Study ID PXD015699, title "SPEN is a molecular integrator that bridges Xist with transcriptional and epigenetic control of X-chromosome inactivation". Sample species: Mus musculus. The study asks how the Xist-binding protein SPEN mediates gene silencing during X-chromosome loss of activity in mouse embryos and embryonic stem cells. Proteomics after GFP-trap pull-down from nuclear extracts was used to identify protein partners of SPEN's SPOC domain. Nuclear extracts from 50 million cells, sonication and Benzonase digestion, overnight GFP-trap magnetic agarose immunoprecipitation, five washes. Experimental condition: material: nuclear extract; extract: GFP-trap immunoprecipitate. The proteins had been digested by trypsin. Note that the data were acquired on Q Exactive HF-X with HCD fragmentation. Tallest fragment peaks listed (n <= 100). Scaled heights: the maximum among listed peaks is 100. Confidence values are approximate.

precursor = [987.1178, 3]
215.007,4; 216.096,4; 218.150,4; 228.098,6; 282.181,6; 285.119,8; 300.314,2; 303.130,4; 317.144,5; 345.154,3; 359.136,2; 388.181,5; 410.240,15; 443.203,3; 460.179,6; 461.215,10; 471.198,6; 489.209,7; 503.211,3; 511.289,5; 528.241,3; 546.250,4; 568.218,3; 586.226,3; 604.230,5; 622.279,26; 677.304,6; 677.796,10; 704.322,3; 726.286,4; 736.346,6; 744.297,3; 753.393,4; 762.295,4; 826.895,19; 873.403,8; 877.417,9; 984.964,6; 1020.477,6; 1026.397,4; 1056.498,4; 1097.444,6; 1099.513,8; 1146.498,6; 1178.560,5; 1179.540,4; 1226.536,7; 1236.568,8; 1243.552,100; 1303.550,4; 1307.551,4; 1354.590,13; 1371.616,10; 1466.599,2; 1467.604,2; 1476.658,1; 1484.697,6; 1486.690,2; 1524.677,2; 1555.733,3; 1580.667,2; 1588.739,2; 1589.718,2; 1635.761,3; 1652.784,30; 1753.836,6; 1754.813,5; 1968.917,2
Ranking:
1. GSTGWDSASAASQTPALQPGSEHMNSWAK, probability 0.99
Modifications: none
Monoisotopic mass: 2958.3202 Da
Intensity explained: 82%
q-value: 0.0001
Source protein: Trinucleotide repeat-containing gene 6C protein (Tnrc6c, Q3UHC0)
Protein positions: 359-387
Protein's organism: Mus musculus
Peak assignments: y2 = 218.15, y6 = 736.35, y7 = 873.40, y10 = 1146.50, y11 = 1243.55, y11^2+ = 622.28, y12 = 1371.62, y13 = 1484.70, y14 = 1555.73, y15 = 1652.78, y15^2+ = 826.90, y16 = 1753.84, y16^2+ = 877.42, y18 = 1968.92, y18^2+ = 984.96, y19^2+ = 1020.48, y21^2+ = 1099.51, y23^2+ = 1178.56, b4 = 303.13, b5 = 489.21, b6 = 604.23, b14 = 1307.55, b17 = 1588.74, y11-NH3 = 1226.54, y12-NH3 = 1354.59, y12-H2O^2+ = 677.30, y12-NH3^2+ = 677.80, y15-NH3 = 1635.76, b3-H2O = 228.10, b4-H2O = 285.12, b5-H2O = 471.20, b6-H2O = 586.23, b8-H2O = 744.30, a5 = 461.22, int. SQ = 216.10, int. PAL = 282.18, int. SQT = 317.14, int. TGW = 345.15, int. GWD = 359.14, int. ASQT = 388.18, int. PALQ = 410.24, int. TGWD = 460.18